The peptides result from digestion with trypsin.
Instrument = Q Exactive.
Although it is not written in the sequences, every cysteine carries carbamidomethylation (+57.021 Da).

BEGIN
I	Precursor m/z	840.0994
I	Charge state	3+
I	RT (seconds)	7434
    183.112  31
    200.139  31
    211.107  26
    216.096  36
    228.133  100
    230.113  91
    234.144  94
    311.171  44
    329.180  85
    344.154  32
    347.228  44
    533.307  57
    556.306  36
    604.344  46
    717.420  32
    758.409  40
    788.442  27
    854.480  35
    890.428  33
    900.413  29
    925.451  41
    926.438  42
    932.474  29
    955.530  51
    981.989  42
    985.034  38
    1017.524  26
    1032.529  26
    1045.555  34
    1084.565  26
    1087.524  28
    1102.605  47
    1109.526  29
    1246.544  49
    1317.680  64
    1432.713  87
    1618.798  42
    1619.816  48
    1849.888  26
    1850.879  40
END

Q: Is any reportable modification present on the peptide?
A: No, none to report.

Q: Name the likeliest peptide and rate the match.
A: INTQVIACSVDSQFTHLAWISK (0.99)

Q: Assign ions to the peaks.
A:
* 228.13 = b2
* 234.14 = y2
* 230.11 = internal-TQ
* 1432.71 = y12
* 329.18 = b3
* 1317.68 = y11
* 533.31 = y4
* 955.53 = y8
* 1102.61 = y9
* 604.34 = y5
* 311.17 = b3-H2O
* 347.23 = y3
* 1618.80 = y14
* 981.99 = y17²⁺
* 925.45 = y16²⁺
* 1850.88 = y16 M+1
* 556.31 = b5
* 216.10 = internal-NT
* 854.48 = y7
* 717.42 = y6
* 344.15 = internal-NTQ
* 200.14 = a2
* 1849.89 = y16
* 211.11 = b2-NH3

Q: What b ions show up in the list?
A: b2, b3 and b5.

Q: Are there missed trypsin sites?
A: Zero missed sites.